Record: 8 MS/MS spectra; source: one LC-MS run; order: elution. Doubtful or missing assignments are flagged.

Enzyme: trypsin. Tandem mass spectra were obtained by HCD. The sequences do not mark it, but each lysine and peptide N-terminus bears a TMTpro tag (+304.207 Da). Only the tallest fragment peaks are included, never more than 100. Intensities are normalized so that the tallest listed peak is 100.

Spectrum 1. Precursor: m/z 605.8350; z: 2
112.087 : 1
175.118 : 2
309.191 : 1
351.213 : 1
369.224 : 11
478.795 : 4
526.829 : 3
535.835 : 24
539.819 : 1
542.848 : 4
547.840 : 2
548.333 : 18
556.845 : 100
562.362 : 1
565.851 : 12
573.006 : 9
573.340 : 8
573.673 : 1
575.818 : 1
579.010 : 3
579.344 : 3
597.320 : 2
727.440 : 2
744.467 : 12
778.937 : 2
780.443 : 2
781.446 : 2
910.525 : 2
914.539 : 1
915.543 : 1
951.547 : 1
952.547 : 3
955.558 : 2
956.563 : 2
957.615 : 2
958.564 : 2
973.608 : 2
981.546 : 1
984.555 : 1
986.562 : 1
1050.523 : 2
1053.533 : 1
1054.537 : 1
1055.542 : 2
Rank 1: not identified

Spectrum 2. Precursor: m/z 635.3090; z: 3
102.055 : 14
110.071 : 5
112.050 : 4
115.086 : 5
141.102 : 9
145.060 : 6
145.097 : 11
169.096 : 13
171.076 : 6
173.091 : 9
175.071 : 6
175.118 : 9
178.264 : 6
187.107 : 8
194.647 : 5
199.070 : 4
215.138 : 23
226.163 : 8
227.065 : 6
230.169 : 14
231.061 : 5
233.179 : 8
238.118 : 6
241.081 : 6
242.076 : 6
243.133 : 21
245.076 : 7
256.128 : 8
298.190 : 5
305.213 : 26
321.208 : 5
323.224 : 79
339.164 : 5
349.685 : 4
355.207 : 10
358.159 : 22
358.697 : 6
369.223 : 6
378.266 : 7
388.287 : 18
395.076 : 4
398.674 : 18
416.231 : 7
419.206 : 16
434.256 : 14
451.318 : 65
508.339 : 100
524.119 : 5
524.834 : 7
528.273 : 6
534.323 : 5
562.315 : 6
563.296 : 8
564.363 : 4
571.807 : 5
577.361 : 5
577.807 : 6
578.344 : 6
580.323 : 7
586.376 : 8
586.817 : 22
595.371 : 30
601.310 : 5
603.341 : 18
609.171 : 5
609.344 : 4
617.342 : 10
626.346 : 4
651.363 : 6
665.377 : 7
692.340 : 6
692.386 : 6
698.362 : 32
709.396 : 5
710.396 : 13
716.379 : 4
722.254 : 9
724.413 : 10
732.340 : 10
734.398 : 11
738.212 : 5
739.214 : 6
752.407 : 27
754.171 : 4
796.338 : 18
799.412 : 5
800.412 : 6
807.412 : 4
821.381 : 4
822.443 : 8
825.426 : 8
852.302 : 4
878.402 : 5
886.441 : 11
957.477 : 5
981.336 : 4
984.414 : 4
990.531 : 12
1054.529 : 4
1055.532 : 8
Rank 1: TATSSPASTPLS[Phospho]PM[Oxidation]R - 0.98
Mods: phosphorylation on S12 and oxidation on M14
Explained peaks: 698.362 (y6-H3PO4), 752.407 (b5), 305.213 (intact tag), 398.674 (y6²⁺), 796.338 (y6), 419.206 (y3), 734.398 (b5-H2O), 886.441 (y8-H3PO4), 724.413 (a5), 355.207 (y3-CH4SO), 732.340 (y6-CH4SO), 175.118 (y1), 378.266 (a1), 665.377 (b4), 578.344 (b3), 601.310 (y5-H3PO4), 799.412 (y7-H3PO4), 957.477 (y9-H3PO4), 1054.529 (y10-H3PO4), 349.685 (y6-H3PO4²⁺), 984.414 (y8)

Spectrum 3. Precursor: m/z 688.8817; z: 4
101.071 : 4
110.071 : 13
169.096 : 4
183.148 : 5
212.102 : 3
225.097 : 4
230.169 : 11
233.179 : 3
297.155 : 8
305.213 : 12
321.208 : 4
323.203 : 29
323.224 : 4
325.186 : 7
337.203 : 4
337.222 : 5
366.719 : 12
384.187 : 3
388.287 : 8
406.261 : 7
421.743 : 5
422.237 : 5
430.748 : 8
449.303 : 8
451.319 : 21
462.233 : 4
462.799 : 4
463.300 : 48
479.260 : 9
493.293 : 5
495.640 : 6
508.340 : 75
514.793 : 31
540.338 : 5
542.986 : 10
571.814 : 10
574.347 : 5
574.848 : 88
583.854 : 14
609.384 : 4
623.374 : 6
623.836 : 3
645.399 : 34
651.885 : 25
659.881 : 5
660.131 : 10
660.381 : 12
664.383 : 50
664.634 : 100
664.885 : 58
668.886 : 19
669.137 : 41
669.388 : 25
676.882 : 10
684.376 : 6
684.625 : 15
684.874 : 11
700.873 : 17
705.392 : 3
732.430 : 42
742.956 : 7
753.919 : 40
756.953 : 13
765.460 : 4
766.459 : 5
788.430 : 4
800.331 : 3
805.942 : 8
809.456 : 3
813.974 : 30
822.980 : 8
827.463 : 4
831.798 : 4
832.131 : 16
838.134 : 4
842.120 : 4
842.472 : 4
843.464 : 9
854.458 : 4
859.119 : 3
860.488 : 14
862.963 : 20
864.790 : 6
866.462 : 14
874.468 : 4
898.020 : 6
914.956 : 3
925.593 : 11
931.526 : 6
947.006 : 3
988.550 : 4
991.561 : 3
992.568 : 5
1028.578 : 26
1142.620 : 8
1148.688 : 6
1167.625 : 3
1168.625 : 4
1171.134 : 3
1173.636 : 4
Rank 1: TSKPGS[Phospho]PGPINPAQSHGK - 0.99
Mods: phosphorylation on S6
Explained peaks: 664.634 (precursor-H3PO4⁴⁺+i), 574.848 (b6-H3PO4²⁺), 508.340 (y2), 664.885 (precursor-H3PO4⁴⁺+2i), 664.383 (precursor-H3PO4⁴⁺), 463.300 (b3²⁺), 732.430 (y4), 753.919 (y12²⁺), 645.399 (y3), 514.793 (y7²⁺), 813.974 (b11-H3PO4²⁺), 323.203 (y3²⁺), 1028.578 (y7), 651.885 (b8-H3PO4²⁺), 451.319 (y1), 862.963 (b11²⁺), 700.873 (b8²⁺), 684.625 (precursor-NH3⁴⁺), 860.488 (y5), 756.953 (b10-H3PO4²⁺), 110.071 (imm. H), 366.719 (y4²⁺), 305.213 (intact tag), 925.593 (b3), 684.874 (precursor-NH3⁴⁺+i), 571.814 (y8²⁺), 676.882 (y10²⁺), 843.464 (y5-NH3), 479.260 (internal PGPIN), 297.155 (internal PAQ), 805.942 (b10²⁺), 430.748 (y5²⁺), 1142.620 (y8), 406.261 (b1), 325.186 (internal PIN), 684.376 (precursor-H2O⁴⁺), 1148.688 (b6-H3PO4), 623.374 (b7-H3PO4²⁺), 898.020 (b13-H3PO4²⁺), 931.526 (y6), 540.338 (b5²⁺), 493.293 (b2), 422.237 (y5-NH3²⁺), 421.743 (y5-H2O²⁺), 225.097 (internal SH), 788.430 (y13-H3PO4²⁺), 169.096 (internal PA), 842.472 (y5-H2O), 101.071 (imm. Q), 623.836 (b6²⁺), 947.006 (b13²⁺), 212.102 (internal NP), 705.392 (y11²⁺), 384.187 (internal PAQS)

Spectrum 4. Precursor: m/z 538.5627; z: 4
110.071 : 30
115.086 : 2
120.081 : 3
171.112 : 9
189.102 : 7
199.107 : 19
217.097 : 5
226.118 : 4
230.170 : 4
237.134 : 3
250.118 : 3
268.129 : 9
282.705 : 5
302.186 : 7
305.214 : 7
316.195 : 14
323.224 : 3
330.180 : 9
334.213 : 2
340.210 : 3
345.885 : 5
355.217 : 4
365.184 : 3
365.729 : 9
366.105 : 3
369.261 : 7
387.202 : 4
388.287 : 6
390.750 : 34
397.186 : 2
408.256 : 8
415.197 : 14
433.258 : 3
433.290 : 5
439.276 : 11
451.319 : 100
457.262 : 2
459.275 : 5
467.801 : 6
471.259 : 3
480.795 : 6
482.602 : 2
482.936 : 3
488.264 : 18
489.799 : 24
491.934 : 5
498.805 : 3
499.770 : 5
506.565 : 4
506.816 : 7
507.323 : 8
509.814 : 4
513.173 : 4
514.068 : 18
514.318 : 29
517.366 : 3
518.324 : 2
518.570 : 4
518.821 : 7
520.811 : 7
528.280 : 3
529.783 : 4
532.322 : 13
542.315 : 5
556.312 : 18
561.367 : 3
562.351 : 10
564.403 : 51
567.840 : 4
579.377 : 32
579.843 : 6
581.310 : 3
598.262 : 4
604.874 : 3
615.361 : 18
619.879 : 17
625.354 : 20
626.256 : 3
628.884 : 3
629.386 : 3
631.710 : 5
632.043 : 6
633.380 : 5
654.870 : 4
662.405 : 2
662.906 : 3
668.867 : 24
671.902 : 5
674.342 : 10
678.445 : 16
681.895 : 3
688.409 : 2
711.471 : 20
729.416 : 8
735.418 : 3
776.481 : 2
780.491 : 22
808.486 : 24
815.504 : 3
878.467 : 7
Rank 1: RS[Phospho]TVLGLPQHVQK - 0.50 / RST[Phospho]VLGLPQHVQK - 0.50
The doubt is over which residue is modified.
Explained peaks (first sequence): 451.319 (y1), 579.377 (y2), 110.071 (imm. H), 514.318 (precursor-H3PO4⁴⁺+i), 668.867 (b9²⁺), 514.068 (precursor-H3PO4⁴⁺), 556.312 (b7²⁺), 619.879 (b9-H3PO4²⁺), 678.445 (y3), 316.195 (b3-H3PO4²⁺), 562.351 (y2-NH3), 365.729 (b4-H3PO4²⁺), 507.323 (b7-H3PO4²⁺), 408.256 (y4²⁺), 305.214 (intact tag), 520.811 (y6²⁺), 499.770 (b6²⁺), 491.934 (b10³⁺), 365.184 (b3²⁺), 471.259 (b5²⁺), 561.367 (y2-H2O), 815.504 (y4), 662.906 (y9²⁺+i), 688.409 (b10-H3PO4²⁺), 662.405 (y9²⁺)

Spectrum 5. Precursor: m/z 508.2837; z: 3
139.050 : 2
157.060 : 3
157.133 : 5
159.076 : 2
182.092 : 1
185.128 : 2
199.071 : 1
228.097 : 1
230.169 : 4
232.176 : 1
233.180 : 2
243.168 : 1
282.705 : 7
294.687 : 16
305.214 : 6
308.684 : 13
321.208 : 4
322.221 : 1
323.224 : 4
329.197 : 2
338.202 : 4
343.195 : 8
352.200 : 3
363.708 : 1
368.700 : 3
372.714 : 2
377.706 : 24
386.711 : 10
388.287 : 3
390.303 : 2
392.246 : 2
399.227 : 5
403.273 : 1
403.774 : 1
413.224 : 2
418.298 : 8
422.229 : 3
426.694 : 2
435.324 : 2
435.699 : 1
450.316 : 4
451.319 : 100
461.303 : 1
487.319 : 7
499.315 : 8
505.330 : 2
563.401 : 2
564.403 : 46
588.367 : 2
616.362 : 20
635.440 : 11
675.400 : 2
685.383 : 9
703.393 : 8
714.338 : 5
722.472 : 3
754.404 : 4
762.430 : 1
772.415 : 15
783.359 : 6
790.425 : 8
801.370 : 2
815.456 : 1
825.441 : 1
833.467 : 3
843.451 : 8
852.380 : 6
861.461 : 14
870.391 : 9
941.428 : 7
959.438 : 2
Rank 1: LS[Phospho]ESSALK - 0.98
Mods: phosphorylation on S2
Explained peaks: 451.319 (y1), 564.403 (y2), 616.362 (b3-H3PO4), 861.461 (b6-H3PO4), 635.440 (y3), 870.391 (b5-H2O), 418.298 (b1), 703.393 (b4-H3PO4), 790.425 (b5-H3PO4), 941.428 (b6-H2O), 282.705 (y2²⁺), 487.319 (b2-H3PO4), 305.214 (intact tag), 783.359 (b4-H2O), 157.133 (internal AL-CO), 714.338 (b3), 722.472 (y4), 959.438 (b6), 159.076 (internal SA), 801.370 (b4), 390.303 (a1), 185.128 (internal AL)

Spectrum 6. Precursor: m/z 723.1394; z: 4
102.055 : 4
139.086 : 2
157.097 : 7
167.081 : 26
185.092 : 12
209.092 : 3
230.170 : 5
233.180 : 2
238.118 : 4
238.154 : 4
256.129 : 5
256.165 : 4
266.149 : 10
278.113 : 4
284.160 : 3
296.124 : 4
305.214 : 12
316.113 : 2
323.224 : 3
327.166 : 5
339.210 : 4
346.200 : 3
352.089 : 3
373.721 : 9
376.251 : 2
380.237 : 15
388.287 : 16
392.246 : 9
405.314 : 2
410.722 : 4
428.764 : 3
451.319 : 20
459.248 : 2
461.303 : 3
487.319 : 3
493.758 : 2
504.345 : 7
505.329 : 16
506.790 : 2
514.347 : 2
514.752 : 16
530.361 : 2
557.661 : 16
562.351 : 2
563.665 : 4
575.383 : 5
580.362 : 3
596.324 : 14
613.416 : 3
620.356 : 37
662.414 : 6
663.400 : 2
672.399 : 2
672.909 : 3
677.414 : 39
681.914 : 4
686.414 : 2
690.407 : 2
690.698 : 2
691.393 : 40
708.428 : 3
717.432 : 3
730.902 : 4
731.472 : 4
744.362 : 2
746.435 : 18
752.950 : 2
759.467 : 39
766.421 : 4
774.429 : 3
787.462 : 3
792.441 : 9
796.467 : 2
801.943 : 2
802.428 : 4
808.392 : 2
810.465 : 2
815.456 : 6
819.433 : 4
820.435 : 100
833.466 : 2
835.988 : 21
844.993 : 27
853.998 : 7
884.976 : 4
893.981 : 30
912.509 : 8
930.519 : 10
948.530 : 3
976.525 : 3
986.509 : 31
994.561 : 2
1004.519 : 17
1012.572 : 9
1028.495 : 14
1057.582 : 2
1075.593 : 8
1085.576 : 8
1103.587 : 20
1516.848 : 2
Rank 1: SLDAEPSVPSAAKPSS[Phospho]PEK - 0.99
Mods: phosphorylation on S16
Explained peaks: 820.435 (b5), 691.393 (b4), 759.467 (internal PSAAK), 677.414 (y3), 620.356 (b3), 986.509 (b7-H2O), 893.981 (y11²⁺), 844.993 (y11-H3PO4²⁺), 167.081 (internal PS-H2O), 451.319 (y1), 1103.587 (b8), 746.435 (y4-H3PO4), 1004.519 (b7), 505.329 (b2), 514.752 (y6²⁺), 596.324 (y11³⁺), 1028.495 (y6), 305.214 (intact tag), 185.092 (internal PS), 266.149 (internal PSV-H2O), 930.519 (y6-H3PO4), 792.441 (a5), 392.246 (b1), 373.721 (y4-H3PO4²⁺), 1075.593 (a8), 1085.576 (b8-H2O), 157.097 (internal PS-CO), 504.345 (internal AK), 662.414 (internal SAAK), 575.383 (internal AAK), 256.129 (internal PSA), 327.166 (internal PSAA), 339.210 (y3²⁺), 681.914 (y7-H3PO4²⁺), 238.118 (internal PSA-H2O), 766.421 (y8²⁺), 730.902 (y7²⁺), 802.428 (b5-H2O), 102.055 (imm. E), 884.976 (y11-H2O²⁺), 580.362 (y2), 352.089 (internal PSS[Phospho]), 717.432 (y8-H3PO4²⁺), 976.525 (a7), 284.160 (internal PSV), 487.319 (b2-H2O), 752.950 (y9-H3PO4²⁺), 530.361 (internal KP), 833.466 (y5-H3PO4), 796.467 (y10-H3PO4²⁺), 663.400 (a4), 801.943 (y9²⁺), 316.113 (internal DAE), 562.351 (y2-H2O)

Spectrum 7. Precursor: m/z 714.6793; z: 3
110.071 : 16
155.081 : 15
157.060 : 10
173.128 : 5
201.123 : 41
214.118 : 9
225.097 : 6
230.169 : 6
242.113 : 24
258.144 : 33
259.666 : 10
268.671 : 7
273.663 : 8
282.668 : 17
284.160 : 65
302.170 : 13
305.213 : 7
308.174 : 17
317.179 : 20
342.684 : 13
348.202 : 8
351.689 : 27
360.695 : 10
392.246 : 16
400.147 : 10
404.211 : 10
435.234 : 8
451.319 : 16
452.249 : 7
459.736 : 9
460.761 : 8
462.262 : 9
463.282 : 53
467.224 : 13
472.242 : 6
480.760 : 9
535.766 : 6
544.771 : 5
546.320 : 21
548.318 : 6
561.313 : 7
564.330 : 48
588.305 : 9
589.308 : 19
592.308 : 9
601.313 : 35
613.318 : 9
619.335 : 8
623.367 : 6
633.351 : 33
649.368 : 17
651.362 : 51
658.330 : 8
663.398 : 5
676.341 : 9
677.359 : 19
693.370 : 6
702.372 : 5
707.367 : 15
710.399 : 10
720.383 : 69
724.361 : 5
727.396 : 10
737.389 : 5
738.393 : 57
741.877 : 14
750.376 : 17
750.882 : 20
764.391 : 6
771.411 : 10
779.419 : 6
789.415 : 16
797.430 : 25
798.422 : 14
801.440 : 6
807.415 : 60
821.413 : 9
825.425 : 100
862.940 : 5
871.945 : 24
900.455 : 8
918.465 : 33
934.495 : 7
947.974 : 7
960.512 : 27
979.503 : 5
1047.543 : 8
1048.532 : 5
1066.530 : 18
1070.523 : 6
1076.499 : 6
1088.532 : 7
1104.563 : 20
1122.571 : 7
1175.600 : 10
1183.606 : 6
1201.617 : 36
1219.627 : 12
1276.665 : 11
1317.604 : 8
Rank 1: SATSSSPGSPIHS[Phospho]LETSL - 0.60 / SATSSSPGSPIHSLETS[Phospho]L - 0.30
The doubt is over which residue is modified.
Explained peaks (first sequence): 825.425 (b6), 720.383 (b5-H2O), 807.415 (b6-H2O), 738.393 (b5), 463.282 (b2), 651.362 (b4), 564.330 (b3), 201.123 (y2-H2O), 633.351 (b4-H2O), 797.430 (a6), 242.113 (internal SPG), 546.320 (b3-H2O), 589.308 (internal PGSPIH), 1066.530 (b9), 392.246 (b1), 110.071 (imm. H), 707.367 (b12²⁺), 155.081 (internal PG), 741.877 (b13-H3PO4²⁺), 798.422 (b14-H3PO4²⁺), 302.170 (y3-H2O), 1219.627 (y12-H3PO4), 1276.665 (b11), 710.399 (a5), 1317.604 (y12), 435.234 (internal SPIH), 348.202 (internal PIH), 452.249 (internal PGSPI), 305.213 (intact tag), 1122.571 (y11-H3PO4), 623.367 (a4), 1076.499 (y9), 862.940 (b15-H3PO4²⁺), 979.503 (b8)

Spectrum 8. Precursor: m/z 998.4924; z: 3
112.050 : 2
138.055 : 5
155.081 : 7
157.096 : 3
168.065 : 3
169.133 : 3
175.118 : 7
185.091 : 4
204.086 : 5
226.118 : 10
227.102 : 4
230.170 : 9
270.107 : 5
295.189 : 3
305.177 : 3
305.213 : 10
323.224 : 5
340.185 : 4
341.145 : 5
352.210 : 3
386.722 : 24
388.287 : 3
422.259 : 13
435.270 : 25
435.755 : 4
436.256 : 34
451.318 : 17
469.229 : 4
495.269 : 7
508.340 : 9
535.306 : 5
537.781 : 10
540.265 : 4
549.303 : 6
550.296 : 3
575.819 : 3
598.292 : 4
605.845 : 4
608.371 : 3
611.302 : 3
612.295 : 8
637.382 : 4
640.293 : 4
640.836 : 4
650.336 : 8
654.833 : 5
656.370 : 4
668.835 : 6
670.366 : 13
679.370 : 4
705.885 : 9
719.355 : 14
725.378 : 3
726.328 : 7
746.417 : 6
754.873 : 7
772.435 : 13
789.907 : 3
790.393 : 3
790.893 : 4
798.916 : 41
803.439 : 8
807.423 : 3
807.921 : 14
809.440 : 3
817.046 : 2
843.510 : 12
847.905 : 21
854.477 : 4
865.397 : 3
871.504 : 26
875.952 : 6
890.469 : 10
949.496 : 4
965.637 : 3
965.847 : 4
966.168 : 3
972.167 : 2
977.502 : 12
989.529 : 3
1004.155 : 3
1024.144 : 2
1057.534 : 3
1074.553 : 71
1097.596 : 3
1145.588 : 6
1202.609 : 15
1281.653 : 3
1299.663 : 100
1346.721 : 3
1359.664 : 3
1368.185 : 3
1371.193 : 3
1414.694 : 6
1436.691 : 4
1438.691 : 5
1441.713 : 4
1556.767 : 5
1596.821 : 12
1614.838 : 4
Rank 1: QRNS[Phospho]VPELEAADPGAPSSGPVDLFR - 0.90
Mods: phosphorylation on S4
Explained peaks: 1299.663 (y13), 1074.553 (y10), 798.916 (b12-H3PO4²⁺), 436.256 (b5-H3PO4²⁺), 871.504 (b5-H3PO4), 435.270 (y3), 386.722 (b4-H3PO4²⁺), 847.905 (b12²⁺), 1202.609 (y12), 719.355 (b9²⁺), 670.366 (b9-H3PO4²⁺), 772.435 (b4-H3PO4), 977.502 (y9), 1596.821 (b12-H3PO4), 537.781 (y10²⁺), 890.469 (y8), 305.213 (intact tag), 226.118 (internal PGA), 705.885 (b10-H3PO4²⁺), 803.439 (y7), 650.336 (y13²⁺), 155.081 (internal PG), 754.873 (b10²⁺), 175.118 (y1), 1414.694 (y14), 549.303 (b7-H3PO4²⁺), 1145.588 (y11), 746.417 (y6), 875.952 (b14-H3PO4²⁺), 341.145 (internal ADPG), 654.833 (b8²⁺), 1556.767 (y16), 270.107 (internal DPG), 340.185 (internal PEL), 605.845 (b8-H3PO4²⁺), 598.292 (b7²⁺), 185.091 (internal PS), 790.893 (b11²⁺+i), 227.102 (internal PE), 469.229 (internal PELE), 540.265 (internal PELEA), 790.393 (b11²⁺), 1057.534 (y10-NH3), 1281.653 (y13-H2O), 157.096 (internal PS-CO), 550.296 (y4), 295.189 (b2²⁺), 352.210 (b3²⁺), 611.302 (internal PELEAA), 1097.596 (b7-H3PO4)